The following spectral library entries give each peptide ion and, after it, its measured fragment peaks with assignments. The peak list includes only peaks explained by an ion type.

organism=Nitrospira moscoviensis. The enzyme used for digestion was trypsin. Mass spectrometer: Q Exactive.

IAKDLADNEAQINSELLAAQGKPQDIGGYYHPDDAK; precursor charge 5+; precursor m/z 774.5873
(1575.711 62.2%) (y(14))
(1235.573 18.7%) (y(11))
(1169.582 32.8%) (b(11))
(1122.484 43.3%) (y(10))
(1072.524 24.3%) (y(20)^2+)
(1065.474 10.3%) (y(9))
(1041.520 21.7%) (b(10))
(1015.989 37.2%) (y(19)^2+)
(1008.453 13.4%) (y(8))
(980.969 29.1%) (y(18)^2+ iso1)
(980.467 22.0%) (y(18)^2+)
(970.488 23.1%) (b(9))
(953.459 13.4%) (b(9)-NH3)
(936.426 12.3%) (y(17)-NH3^2+)
(880.918 16.5%) (y(16)^2+)
(845.382 18.2%) (y(7))
(841.441 18.0%) (b(8))
(788.362 26.6%) (y(14)^2+)
(727.403 20.5%) (b(7))
(682.319 23.2%) (y(6))
(612.376 18.5%) (b(6))
(545.258 100.0%) (y(5))
(541.336 14.6%) (b(5))
(521.266 12.6%) (b(10)^2+)
(485.747 18.9%) (b(9)^2+)
(444.209 27.5%) (internal INSE)
(428.251 20.8%) (b(4))
(341.148 12.2%) (internal PQD)
(333.178 12.8%) (y(3))
(331.125 33.2%) (internal NSE)
(330.168 21.3%) (internal SEL)
(328.162 10.6%) (internal AAQG)
(315.168 9.3%) (y(3)-H2O)
(313.115 12.6%) (internal NSE-H2O)
(271.141 9.6%) (internal AAQ)
Confidence: 99%

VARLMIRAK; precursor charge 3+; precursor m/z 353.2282
(731.461 10.0%) (y(6))
(714.435 3.6%) (y(6)-NH3)
(618.376 8.1%) (y(5))
(571.340 4.3%) (b(5))
(487.335 14.3%) (y(4))
(479.804 100.0%) (y(8)^2+)
(471.291 32.3%) (y(8)-NH3^2+)
(470.313 4.6%) (y(4)-NH3)
(444.284 6.9%) (y(7)^2+)
(440.300 4.2%) (b(4))
(435.773 7.3%) (y(7)-NH3^2+)
(420.767 5.2%) (b(7)^2+)
(374.251 7.0%) (y(3))
(357.227 3.5%) (y(3)-NH3)
(327.214 6.8%) (b(3))
(228.146 8.0%) (internal AR)
(218.152 3.8%) (y(2))
(147.113 16.0%) (y(1))
(143.118 9.1%) (a(2))
(130.087 18.4%) (y(1)-NH3)
(129.103 51.0%) (y(1)-H2O)
(112.087 7.2%) (imm. R-NH3)
(104.053 25.3%) (imm. M)
(86.097 54.7%) (imm. L/I)
(84.082 63.2%) (imm. K-NH3)
(74.061 7.5%) (y(1)^2+)
Confidence: 99%